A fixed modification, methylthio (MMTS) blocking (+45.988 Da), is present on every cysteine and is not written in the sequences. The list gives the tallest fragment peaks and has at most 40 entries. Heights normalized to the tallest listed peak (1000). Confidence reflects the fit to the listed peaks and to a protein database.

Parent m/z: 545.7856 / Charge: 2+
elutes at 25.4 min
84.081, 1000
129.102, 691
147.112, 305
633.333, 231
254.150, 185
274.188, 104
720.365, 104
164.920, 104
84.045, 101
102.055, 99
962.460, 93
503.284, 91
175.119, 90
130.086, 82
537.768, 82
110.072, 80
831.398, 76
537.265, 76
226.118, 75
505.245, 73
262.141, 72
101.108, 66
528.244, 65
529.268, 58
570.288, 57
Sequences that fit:
- KNQSPQNFK (confidence 99%)
Modifications: none; Chemical formula: C47H75N15O15; Precursor mass error: -0.1 ppm; Explained intensity: 73%; Protein's organism: Saccharomyces cerevisiae; Measured neutral mass: 1089.557 Da; Order taken from the database: N2-Q3, P5-F8
Explained peaks: 84.045 -> imm. Q-NH3; 84.081 -> imm. K-NH3; 101.108 -> a1; 129.102 -> y1-H2O; 130.086 -> y1-NH3; 147.112 -> y1; 226.118 -> b2-NH3; 537.265 -> p-NH3++; 537.768 -> p-NH3++ iso1; 633.333 -> y5; 720.365 -> y6; 831.398 -> y7-NH3; 962.460 -> y8

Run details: Origin (species): Saccharomyces cerevisiae. The proteins underwent trypsin digestion. MS/MS acquired on Q Exactive.